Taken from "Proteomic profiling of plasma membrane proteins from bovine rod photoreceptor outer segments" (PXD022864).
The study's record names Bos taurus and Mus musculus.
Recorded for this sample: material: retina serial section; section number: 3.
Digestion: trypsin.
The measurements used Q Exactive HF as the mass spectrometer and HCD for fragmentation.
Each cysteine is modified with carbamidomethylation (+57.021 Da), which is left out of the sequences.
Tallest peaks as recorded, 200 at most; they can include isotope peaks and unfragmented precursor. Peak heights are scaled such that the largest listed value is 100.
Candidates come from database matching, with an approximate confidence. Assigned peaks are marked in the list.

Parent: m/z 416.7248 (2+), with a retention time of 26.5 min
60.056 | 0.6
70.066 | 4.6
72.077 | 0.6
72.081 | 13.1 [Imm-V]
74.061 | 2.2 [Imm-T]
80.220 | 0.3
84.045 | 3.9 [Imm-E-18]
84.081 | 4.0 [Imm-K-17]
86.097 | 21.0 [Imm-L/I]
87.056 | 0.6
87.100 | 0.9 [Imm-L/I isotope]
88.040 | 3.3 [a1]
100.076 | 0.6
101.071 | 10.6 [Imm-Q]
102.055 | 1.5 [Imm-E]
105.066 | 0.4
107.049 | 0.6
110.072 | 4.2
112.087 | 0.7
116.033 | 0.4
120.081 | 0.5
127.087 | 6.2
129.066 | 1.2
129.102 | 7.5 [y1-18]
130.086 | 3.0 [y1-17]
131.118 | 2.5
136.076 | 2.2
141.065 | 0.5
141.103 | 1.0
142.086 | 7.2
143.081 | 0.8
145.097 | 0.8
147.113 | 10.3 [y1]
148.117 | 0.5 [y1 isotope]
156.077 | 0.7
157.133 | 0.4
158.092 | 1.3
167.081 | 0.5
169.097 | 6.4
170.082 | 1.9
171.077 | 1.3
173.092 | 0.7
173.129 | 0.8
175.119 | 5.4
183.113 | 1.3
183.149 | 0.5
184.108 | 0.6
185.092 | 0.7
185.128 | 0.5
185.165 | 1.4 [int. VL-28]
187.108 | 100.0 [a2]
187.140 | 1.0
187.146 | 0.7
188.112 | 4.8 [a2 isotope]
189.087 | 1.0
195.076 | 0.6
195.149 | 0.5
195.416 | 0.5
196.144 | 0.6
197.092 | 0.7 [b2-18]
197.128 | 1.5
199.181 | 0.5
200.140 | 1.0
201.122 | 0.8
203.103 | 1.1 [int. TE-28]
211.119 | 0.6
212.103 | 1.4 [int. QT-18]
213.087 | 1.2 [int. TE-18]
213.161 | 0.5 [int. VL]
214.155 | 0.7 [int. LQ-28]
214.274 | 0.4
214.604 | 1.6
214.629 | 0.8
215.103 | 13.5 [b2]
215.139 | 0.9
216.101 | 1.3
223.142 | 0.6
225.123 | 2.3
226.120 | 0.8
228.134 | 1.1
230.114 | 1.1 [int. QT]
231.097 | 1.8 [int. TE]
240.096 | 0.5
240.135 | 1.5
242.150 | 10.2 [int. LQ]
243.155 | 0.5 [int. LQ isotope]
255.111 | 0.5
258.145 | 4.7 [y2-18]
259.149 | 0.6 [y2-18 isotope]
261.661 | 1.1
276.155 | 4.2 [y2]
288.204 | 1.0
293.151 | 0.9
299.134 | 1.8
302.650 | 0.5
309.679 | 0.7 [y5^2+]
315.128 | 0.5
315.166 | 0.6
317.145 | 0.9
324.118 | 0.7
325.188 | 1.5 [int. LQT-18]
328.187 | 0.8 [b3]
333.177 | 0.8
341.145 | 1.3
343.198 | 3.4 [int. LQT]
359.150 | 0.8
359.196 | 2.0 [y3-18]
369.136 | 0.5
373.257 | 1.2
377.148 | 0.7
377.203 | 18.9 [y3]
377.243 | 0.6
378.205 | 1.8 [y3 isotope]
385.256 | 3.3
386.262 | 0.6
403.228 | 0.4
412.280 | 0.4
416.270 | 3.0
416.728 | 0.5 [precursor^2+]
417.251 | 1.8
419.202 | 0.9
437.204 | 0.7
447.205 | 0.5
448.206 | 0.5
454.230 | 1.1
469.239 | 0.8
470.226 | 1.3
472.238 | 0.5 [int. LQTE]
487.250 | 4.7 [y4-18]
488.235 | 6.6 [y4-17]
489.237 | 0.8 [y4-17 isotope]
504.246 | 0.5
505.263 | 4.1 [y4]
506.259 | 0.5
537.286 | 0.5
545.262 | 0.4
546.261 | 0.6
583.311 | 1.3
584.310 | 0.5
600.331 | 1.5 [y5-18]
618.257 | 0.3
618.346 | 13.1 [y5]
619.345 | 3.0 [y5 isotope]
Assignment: DVLQTEK (prob. 99%)
Precursor error: +1.5 ppm | Share of listed intensity explained: 72% | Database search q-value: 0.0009 | Observed mass: 831.435 Da | Stretches of unproven order: D1-V2